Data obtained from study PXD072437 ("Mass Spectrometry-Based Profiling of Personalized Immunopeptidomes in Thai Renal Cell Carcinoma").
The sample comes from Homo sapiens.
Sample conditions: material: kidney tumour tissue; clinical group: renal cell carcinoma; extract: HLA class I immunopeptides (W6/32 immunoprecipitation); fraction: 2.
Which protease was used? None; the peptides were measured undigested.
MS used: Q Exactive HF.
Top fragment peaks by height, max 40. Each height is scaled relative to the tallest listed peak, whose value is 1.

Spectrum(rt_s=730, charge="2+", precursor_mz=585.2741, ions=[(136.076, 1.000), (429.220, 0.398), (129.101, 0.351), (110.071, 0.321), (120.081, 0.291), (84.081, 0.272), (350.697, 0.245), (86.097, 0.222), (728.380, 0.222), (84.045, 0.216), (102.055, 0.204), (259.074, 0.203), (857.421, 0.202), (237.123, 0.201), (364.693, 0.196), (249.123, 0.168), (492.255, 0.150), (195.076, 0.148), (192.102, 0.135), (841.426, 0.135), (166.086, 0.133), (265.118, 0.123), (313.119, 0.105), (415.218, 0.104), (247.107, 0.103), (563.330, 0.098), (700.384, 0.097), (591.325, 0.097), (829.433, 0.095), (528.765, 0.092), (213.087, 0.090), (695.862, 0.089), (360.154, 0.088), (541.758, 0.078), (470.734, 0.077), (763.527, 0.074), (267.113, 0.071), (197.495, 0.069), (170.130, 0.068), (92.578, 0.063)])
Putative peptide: YTARVHEM(+15.99)F 99%
PTMs: oxidation on M8 | Formula: C52H76N14O15S | Error: +0.1 ppm | Share of listed intensity explained: 64% | Bond coverage: 6 of 8 | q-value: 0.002 | Protein: ATP-binding cassette sub-family D member 1 (ABCD1, P33897) | Observed mass: 1168.534 Da | Stretches of unproven order: Y1-T2, A3-R4
Annotation: 84.05 = imm. E-H2O; 102.06 = imm. E; 110.07 = imm. H; 120.08 = imm. F; 136.08 = imm. Y; 166.09 = y1; 237.12 = a2; 247.11 = b2-H2O; 249.12 = y2-CH4SO; 265.12 = b2; 313.12 = y2; 364.69 = b6++; 429.22 = b7++; 492.26 = b4; 563.33 = a5; 591.33 = b5; 700.38 = a6; 728.38 = b6; 829.43 = a7; 841.43 = y7-CH4SO; 857.42 = b7